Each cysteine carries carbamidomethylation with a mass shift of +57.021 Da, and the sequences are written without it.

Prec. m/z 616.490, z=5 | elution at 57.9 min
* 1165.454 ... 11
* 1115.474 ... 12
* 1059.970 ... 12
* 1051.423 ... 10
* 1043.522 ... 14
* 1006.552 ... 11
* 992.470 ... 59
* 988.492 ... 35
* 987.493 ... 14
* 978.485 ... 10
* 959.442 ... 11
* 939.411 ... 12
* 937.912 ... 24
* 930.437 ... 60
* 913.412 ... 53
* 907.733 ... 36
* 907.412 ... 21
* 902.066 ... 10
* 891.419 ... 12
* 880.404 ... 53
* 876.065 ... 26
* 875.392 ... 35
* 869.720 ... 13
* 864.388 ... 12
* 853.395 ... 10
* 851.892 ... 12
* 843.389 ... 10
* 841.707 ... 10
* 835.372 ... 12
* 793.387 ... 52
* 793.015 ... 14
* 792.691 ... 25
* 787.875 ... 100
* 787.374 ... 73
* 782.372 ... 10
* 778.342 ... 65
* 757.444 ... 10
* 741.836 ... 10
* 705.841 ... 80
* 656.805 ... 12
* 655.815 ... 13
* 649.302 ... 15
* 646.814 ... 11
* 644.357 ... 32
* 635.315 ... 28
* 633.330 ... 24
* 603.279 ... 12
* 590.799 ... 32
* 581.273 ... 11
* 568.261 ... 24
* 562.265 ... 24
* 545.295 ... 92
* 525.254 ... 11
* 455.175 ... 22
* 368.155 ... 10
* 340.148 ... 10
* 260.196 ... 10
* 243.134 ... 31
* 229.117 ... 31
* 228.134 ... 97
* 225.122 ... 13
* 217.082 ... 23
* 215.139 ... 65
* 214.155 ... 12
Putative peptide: VQIDTFKENEN(+0.98)GEYTEHLHSASCQIK
Probability correct: 0.95
Alternatives: none
PTMs: deamidation on N11 | Intensity explained: 44% | Cleavages seen: 13 of 25 | Organism: Homo sapiens | Observed mass: 3077.414 Da | Residues the ladder does not order: V1-Q2, D4-E10, T15-E16, S20-A21, S22-Q24, I25-K26
Annotated peaks:
* 1165.454 ... 11 "?"
* 1115.474 ... 12 "y19-NH3++"
* 1059.970 ... 12 "?"
* 1051.423 ... 10 "?"
* 1043.522 ... 14 "y9"
* 1006.552 ... 11 "?"
* 992.470 ... 59 "?"
* 988.492 ... 35 "?"
* 987.493 ... 14 "?"
* 978.485 ... 10 "?"
* 959.442 ... 11 "?"
* 939.411 ... 12 "?"
* 937.912 ... 24 "y16++"
* 930.437 ... 60 "y8"
* 913.412 ... 53 "y23+++"
* 907.733 ... 36 "?"
* 907.412 ... 21 "?"
* 902.066 ... 10 "?"
* 891.419 ... 12 "?"
* 880.404 ... 53 "y15++"
* 876.065 ... 26 "?"
* 875.392 ... 35 "?"
* 869.720 ... 13 "?"
* 864.388 ... 12 "?"
* 853.395 ... 10 "?"
* 851.892 ... 12 "y14++"
* 843.389 ... 10 "y14-NH3++"
* 841.707 ... 10 "?"
* 835.372 ... 12 "?"
* 793.387 ... 52 "y7"
* 793.015 ... 14 "?"
* 792.691 ... 25 "?"
* 787.875 ... 100 "y13++ 13C"
* 787.374 ... 73 "y13++"
* 782.372 ... 10 "?"
* 778.342 ... 65 "?"
* 757.444 ... 10 "?"
* 741.836 ... 10 "?"
* 705.841 ... 80 "y12++"
* 656.805 ... 12 "?"
* 655.815 ... 13 "?"
* 649.302 ... 15 "?"
* 646.814 ... 11 "y11-NH3++"
* 644.357 ... 32 "?"
* 635.315 ... 28 "y5"
* 633.330 ... 24 "?"
* 603.279 ... 12 "?"
* 590.799 ... 32 "y10++"
* 581.273 ... 11 "?"
* 568.261 ... 24 "y14+++"
* 562.265 ... 24 "?"
* 545.295 ... 92 "?"
* 525.254 ... 11 "y13+++"
* 455.175 ... 22 "?"
* 368.155 ... 10 "TEH internal"
* 340.148 ... 10 "?"
* 260.196 ... 10 "y2"
* 243.134 ... 31 "?"
* 229.117 ... 31 "?"
* 228.134 ... 97 "b2"
* 225.122 ... 13 "?"
* 217.082 ... 23 "?"
* 215.139 ... 65 "?"
* 214.155 ... 12 "?"

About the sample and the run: Organism of origin: Homo sapiens. The digest was prepared with trypsin. Fragmentation = HCD.